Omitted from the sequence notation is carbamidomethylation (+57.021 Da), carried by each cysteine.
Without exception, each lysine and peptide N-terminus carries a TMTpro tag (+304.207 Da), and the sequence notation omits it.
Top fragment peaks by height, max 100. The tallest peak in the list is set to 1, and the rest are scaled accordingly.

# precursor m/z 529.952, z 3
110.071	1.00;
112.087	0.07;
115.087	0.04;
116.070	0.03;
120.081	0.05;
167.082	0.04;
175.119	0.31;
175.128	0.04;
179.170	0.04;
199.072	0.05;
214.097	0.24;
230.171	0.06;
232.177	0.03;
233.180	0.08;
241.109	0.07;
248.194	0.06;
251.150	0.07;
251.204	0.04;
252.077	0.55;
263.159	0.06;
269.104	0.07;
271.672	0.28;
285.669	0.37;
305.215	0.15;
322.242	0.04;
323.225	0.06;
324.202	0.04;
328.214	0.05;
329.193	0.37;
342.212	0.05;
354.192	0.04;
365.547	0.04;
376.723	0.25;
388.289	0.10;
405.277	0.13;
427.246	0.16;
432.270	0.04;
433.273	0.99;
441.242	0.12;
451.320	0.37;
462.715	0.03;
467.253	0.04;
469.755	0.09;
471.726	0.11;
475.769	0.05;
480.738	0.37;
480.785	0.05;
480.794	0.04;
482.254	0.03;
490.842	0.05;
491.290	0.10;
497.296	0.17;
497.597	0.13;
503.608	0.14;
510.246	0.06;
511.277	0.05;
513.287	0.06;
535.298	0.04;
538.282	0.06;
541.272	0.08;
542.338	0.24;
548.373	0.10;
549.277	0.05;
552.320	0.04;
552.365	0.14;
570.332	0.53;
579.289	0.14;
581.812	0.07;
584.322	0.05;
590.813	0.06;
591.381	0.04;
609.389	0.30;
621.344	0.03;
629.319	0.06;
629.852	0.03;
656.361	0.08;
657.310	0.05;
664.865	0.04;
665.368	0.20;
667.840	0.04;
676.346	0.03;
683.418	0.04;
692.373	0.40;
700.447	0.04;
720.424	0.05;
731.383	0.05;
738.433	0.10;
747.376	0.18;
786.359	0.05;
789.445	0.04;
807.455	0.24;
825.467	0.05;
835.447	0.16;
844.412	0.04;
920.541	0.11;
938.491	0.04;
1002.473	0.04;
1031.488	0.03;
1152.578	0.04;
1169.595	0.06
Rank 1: QHLS(ph)EGTK
Estimated confidence: confident
Modified residues: phosphorylation on S4 | Explained intensity: 45% | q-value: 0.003 | Protein match: Acyl-CoA-binding domain-containing protein 5 (ACBD5, Q5T8D3) | Position in protein: 415-422 | Taxon: Homo sapiens | Measured neutral mass: 1586.834 Da | Cleavage: one end was not made by the enzyme | Order taken from the database: none
Peak labels: immonium H (110.071), internal HL (251.150), b2^2+ (285.669), whole tag (305.215), b3^2+ (342.212), b4-H3PO4^2+ (376.723), a1 (405.277), b1 (433.273), b5-H3PO4^2+ (441.242), y1 (451.320), b6-H3PO4^2+ (469.755), parent-H3PO4^3+ (497.296), a2 (542.338), b2-H2O (552.320), y2 (552.365), b2 (570.332), y3-H2O (591.381), y3 (609.389), b3 (683.418), y4-H2O (720.424), y4 (738.433), y5-H3PO4 (807.455), y6-H3PO4 (920.541)

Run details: Organism(s): Homo sapiens. Recorded for this sample: strain: HEC-50B; material: cells; time: 12 days culture; extract: phosphopeptides (Fe-NTA enrichment); mixed conditions: wild type and MAPK14 knockout, 2D monolayer and 3D spheroid; fraction: 2. Peptides were produced with trypsin as the protease. The instrument was Orbitrap Exploris 480, and the fragmentation method was HCD.